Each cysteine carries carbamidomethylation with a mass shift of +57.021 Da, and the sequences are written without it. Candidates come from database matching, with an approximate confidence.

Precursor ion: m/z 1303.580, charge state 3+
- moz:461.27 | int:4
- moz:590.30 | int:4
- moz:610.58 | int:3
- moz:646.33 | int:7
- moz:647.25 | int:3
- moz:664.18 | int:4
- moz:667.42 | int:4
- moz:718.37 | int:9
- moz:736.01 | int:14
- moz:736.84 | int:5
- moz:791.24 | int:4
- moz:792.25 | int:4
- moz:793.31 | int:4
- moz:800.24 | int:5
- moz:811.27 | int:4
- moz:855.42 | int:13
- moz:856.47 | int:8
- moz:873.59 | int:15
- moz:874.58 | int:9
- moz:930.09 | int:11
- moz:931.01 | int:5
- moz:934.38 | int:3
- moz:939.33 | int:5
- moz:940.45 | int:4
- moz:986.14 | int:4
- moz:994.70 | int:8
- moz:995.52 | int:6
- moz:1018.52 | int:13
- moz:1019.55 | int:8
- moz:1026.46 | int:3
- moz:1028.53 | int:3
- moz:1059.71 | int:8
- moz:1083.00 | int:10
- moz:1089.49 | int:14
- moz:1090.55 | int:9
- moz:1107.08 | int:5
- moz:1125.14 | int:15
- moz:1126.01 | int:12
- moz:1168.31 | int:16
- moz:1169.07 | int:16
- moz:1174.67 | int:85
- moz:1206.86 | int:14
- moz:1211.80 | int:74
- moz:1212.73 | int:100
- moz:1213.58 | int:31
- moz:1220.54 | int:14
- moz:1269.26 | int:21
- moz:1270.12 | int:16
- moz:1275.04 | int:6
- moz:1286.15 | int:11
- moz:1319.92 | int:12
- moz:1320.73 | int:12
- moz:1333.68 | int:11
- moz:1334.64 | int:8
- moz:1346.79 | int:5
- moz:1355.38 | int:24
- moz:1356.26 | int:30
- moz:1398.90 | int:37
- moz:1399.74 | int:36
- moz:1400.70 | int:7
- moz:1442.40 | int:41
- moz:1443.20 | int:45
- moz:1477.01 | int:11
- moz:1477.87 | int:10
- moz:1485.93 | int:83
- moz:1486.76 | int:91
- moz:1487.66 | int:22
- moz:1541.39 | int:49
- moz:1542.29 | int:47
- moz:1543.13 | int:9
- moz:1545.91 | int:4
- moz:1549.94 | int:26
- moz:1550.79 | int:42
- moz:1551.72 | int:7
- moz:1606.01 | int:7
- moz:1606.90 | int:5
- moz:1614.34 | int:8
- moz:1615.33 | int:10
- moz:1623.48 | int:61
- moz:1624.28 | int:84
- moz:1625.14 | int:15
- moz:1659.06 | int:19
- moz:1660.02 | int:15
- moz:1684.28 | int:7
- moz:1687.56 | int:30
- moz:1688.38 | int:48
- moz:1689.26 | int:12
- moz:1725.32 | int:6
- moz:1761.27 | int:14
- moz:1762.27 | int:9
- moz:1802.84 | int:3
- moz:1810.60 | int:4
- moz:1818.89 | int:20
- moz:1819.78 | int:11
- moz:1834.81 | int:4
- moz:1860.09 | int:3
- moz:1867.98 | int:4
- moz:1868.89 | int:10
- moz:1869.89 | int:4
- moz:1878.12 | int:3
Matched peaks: 461.27 (y_4); 590.30 (y_5); 646.33 (b_6-H2O); 647.25 (b_6-H2O isotope); 664.18 (b_6); 667.42 (y_11²⁺); 718.37 (y_6); 736.01 (y_12²⁺); 811.27 (b_7); 855.42 (y_7); 856.47 (y_7 isotope); 873.59 (y_14²⁺); 930.09 (y_15²⁺); 939.33 (b_8); 994.70 (y_16²⁺); 1018.52 (y_8); 1019.55 (y_8 isotope); 1026.46 (b_9); 1089.49 (y_9); 1090.55 (y_9 isotope); 1174.67 (y_31³⁺); 1211.80 (y_20²⁺); 1212.73 (y_32³⁺); 1220.54 (y_10); 1269.26 (y_21²⁺); 1319.92 (y_22²⁺); 1333.68 (y_11); 1334.64 (y_11 isotope); 1355.38 (y_23²⁺); 1398.90 (y_24²⁺); 1442.40 (y_25²⁺); 1485.93 (y_26²⁺); 1549.94 (y_27²⁺); 1614.34 (y_28-H2O²⁺); 1623.48 (y_28²⁺); 1659.06 (y_29²⁺); 1687.56 (y_30²⁺); 1761.27 (y_31²⁺); 1867.98 (b_33²⁺)
Peptide matches: {"SWDFGAFQSSSATDSSMEEIFQHLMAYHQEASKR": "very high, 99%"}
Mods: none | Explained intensity: 47% | Backbone bonds with an ion: 26 of 33 | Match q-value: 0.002 | Species: Homo sapiens | Measured neutral mass: 3907.718 Da | Stretches of unproven order: S1-W2, S15-E18, F21-Q22, A31-K33

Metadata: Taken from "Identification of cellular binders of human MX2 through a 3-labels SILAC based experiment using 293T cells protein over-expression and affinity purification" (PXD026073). Organism of origin: Homo sapiens. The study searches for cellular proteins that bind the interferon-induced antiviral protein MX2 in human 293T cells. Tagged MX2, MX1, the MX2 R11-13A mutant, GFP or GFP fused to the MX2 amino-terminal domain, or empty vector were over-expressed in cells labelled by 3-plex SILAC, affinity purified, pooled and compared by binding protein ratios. The sample: strain: 293T; material: cell lysate; extract: streptavidin affinity purification. Digested with trypsin. The instrument used was LTQ Orbitrap Velos. Fragment masses are of low resolution, good to about 0.5 m/z.